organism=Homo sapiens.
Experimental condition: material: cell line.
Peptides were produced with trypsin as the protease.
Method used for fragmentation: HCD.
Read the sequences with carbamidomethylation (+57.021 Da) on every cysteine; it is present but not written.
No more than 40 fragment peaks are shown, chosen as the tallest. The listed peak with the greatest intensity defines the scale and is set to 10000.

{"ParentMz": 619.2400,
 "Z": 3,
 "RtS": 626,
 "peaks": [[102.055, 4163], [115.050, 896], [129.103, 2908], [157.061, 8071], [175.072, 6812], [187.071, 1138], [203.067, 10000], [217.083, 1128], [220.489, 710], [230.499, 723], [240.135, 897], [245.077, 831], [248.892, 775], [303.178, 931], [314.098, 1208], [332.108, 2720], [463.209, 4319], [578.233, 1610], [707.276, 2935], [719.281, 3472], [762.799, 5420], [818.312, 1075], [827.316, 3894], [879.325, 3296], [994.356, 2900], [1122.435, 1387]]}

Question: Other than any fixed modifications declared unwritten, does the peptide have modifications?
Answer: Yes. On the peptide: deamidation on N9.

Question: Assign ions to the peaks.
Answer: imm. E = 102.055, a2 = 175.072, int. GE = 187.071, b2 = 203.067, int. ES = 217.083, int. DE = 245.077, y2 = 303.178, b3-H2O = 314.098, b3 = 332.108, y3 = 463.209, y4 = 578.233, y5 = 707.276, y12 2+ = 719.281, y13 2+ = 762.799, y14-H2O 2+ = 818.312, y14 2+ = 827.316, y7 = 879.325, y8 = 994.356, y9 = 1122.435

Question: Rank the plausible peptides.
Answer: SDESGEEKN[Deamidated]GDEDCQR (90%)

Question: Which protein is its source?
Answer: La-related protein 1 (LARP1, Q6PKG0), residues 225 to 240.

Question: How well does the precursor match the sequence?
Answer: Error in ppm: +9.2 (calculated m/z 619.2343).